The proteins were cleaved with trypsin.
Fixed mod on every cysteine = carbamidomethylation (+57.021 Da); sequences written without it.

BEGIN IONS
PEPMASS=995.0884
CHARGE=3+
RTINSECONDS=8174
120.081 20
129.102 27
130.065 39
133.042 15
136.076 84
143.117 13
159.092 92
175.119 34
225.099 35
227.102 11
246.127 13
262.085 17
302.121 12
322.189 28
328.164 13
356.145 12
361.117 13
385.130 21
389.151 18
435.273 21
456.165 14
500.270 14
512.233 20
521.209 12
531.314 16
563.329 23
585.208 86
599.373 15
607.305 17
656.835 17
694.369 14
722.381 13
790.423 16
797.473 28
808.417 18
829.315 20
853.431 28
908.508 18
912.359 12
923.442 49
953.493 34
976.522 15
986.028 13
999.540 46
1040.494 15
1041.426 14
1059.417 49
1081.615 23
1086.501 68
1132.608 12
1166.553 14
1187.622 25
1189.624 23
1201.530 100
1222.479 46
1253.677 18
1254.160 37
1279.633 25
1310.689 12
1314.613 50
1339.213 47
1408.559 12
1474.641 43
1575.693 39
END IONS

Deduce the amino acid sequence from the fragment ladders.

The precursor's neutral mass is 2982.243 Da, given m/z 995.0884 and charge 3+.

y ions read from the C-terminal end; the starting point is water plus a proton (19.018):
y1 175.119: +156.101 = R
y2 322.189: +147.070 = F
y3 435.273: +113.084 = L/I
y4 563.329: +128.056 = Q
y5 694.369: +131.040 = M
y6 808.417: +114.048 = N
y7 923.442: +115.025 = a mass that would fit D
y8 1086.501: +163.059 = Y
y9 1201.530: +115.029 = D
y10 1314.613: +113.083 = L/I
y11 1474.641: +160.028 = C(+57.02)
y12 1575.693: +101.052 = T
Going from the last y ion to the whole peptide (MH+): 1407.56 = an open gap

b series, reading in from the N-terminus, initial value a proton (1.007):
b2 225.099: +224.092 = perhaps H + S (order unknown)
b3 385.130: +160.031 = C(+57.02)
b4 456.165: +71.035 = A
b5 585.208: +129.043 = E
b? 1059.417: +474.209 = an open gap
b? 1222.479: +163.062 = Y
b? 1408.559: +186.080 = W

The steps fix [224.092 Da]CAE[474.209 Da]YWTCLDY[115.025 Da]NMQLFR, where a mass stands for residues that they leave open. Leu and Ile weigh the same, so both are written L.

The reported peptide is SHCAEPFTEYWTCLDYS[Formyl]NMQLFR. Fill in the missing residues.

Gap 224.092 -> SH (224.091)
Gap 474.209 -> PFTE (474.211)
Gap 115.025 -> S[Formyl] (115.027)
The whole peptide comes to 2982.241 Da, against 2982.243 measured.

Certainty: 0.90
Peaks accounted for: [(120.081, "Imm-F"), (133.042, "Imm-C(cam)"), (136.076, "Imm-Y"), (159.092, "Imm-W"), (175.119, "y1"), (225.099, "b2"), (227.102, "internal-EP"), (262.085, "internal-TC"), (322.189, "y2"), (361.117, "internal-CAE"), (385.130, "b3"), (389.151, "internal-CLD"), (435.273, "y3"), (456.165, "b4"), (521.209, "b9-H2O^2"), (563.329, "y4"), (585.208, "b5"), (694.369, "y5"), (808.417, "y6"), (912.359, "b8-H2O"), (923.442, "y7"), (1059.417, "b9"), (1086.501, "y8"), (1201.530, "y9"), (1222.479, "b10"), (1314.613, "y10"), (1408.559, "b11"), (1474.641, "y11"), (1575.693, "y12")]